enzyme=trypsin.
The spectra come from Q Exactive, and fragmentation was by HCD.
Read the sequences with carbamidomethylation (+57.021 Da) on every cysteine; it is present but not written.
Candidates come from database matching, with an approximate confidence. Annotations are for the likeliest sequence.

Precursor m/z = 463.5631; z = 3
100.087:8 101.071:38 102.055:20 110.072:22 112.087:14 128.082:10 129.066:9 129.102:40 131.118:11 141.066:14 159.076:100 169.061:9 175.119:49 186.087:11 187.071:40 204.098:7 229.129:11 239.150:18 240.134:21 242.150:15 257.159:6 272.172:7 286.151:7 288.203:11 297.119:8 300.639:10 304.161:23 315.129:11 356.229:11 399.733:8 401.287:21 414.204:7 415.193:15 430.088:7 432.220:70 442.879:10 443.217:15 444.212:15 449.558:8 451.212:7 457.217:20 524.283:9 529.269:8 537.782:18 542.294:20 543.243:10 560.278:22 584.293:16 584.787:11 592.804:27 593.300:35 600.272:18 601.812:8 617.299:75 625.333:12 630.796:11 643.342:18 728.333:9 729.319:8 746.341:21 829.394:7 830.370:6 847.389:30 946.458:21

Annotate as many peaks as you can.
175.119 y1, 304.161 y2, 432.220 y3, 560.278 y4, 617.299 y5, 746.341 y6, 847.389 y7, 946.458 y8, 537.782 y9++, 601.812 y10++, 187.071 b2, 315.129 b3, 542.294 b5, 643.342 b6, 286.151 y2-H2O, 414.204 y3-H2O, 415.193 y3-NH3, 600.272 y5-NH3, 300.639 y5-NH3++, 728.333 y6-H2O, 729.319 y6-NH3, 830.370 y7-NH3, 529.269 y9-NH3++, 592.804 y10-H2O++, 593.300 y10-NH3++, 169.061 b2-H2O, 297.119 b3-H2O, 524.283 b5-H2O, 625.333 b6-H2O, 159.076 a2, 186.087 int(GQ), 257.159 int(QK), 356.229 int(QKV), 101.071 Q immonium, 102.055 E immonium, 112.087 R-NH3 immonium

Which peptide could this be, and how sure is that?
DAQKVTEGQQER
P(correct): 99%

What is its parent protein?
Transcription intermediary factor 1-beta (TRIM28, Q13263), residues 316 to 327.

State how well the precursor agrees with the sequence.
Expected m/z 463.5637; deviation -1.2 ppm.